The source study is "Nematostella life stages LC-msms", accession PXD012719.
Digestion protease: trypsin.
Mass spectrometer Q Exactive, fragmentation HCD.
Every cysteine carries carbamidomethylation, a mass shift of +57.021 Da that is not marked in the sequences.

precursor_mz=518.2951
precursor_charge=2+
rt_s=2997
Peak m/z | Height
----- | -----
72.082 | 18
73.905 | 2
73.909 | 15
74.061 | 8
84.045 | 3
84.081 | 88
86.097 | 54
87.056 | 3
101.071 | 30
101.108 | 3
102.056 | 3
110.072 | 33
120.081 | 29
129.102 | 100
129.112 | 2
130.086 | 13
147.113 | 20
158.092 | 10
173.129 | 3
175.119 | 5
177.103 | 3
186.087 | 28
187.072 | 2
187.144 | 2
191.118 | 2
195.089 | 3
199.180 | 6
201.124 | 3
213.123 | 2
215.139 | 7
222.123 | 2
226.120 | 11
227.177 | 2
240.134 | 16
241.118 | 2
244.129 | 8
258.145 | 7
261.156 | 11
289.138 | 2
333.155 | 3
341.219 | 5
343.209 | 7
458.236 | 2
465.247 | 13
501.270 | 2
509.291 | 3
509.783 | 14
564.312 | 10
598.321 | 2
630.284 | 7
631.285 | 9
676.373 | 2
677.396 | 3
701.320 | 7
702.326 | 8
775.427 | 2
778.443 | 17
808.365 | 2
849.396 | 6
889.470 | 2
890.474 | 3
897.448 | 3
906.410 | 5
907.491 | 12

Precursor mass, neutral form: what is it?
(m/z − 1.00728) × 2 = 1034.576 Da.

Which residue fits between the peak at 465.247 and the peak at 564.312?
Measured gap 99.065 versus residue mass 99.068: a match to valine (V).

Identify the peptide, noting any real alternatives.
- KETIVGFNK	near certain

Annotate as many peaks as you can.
72.082 (immonium V) | 74.061 (immonium T) | 84.045 (immonium E-H2O) | 84.081 (immonium K-NH3) | 86.097 (immonium L/I) | 87.056 (immonium N) | 101.108 (a1) | 102.056 (immonium E) | 120.081 (immonium F) | 129.102 (y1-H2O) | 130.086 (y1-NH3) | 147.113 (y1) | 240.134 (b2-H2O) | 241.118 (b2-NH3) | 244.129 (y2-NH3) | 258.145 (b2) | 261.156 (y2) | 465.247 (y4) | 509.291 (prec-H2O++) | 509.783 (prec-NH3++) | 564.312 (y5) | 677.396 (y6) | 775.427 (b7) | 778.443 (y7) | 889.470 (b8) | 890.474 (y8-NH3) | 907.491 (y8)

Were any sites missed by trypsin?
It contains 1, located after K1.

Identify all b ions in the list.
b2, b7 and b8.

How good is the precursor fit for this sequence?
Calculated m/z 518.2953 implies an error of -0.4 ppm.

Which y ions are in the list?
y1, y2, y4, y5, y6, y7 and y8.